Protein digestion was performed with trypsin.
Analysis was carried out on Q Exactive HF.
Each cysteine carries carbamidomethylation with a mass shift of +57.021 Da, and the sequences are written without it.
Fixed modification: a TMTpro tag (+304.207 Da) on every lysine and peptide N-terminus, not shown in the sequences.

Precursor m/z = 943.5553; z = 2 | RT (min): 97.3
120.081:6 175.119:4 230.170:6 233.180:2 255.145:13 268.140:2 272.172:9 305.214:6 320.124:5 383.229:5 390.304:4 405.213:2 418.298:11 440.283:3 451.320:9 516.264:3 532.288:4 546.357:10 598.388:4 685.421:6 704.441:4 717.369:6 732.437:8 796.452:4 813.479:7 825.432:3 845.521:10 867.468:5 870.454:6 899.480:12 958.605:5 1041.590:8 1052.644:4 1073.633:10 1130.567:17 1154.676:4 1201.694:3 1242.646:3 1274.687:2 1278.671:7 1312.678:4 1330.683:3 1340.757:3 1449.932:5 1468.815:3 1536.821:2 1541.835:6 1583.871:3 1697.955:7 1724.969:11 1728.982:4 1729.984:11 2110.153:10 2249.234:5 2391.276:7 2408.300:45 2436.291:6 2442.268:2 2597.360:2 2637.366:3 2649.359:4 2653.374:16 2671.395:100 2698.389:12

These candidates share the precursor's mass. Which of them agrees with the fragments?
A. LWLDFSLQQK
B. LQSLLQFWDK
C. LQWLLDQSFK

Candidate C. Matched b and y ion counts: 3 for A, 6 for B and 15 for C.

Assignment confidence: very strong
Assigned peaks: 418.298 is b1, 546.357 is b2, 845.521 is b4, 1073.633 is b6, 451.320 is y1, 732.437 is b3, 1041.590 is y6, 813.479 is y4, 305.214 is tag ion, 120.081 is imm(F), 685.421 is y3, 958.605 is b5, 1154.676 is y7, 598.388 is y2, 390.304 is a1, 796.452 is y4-NH3, 704.441 is a3, 1340.757 is y8, 1201.694 is b7, 1468.815 is y9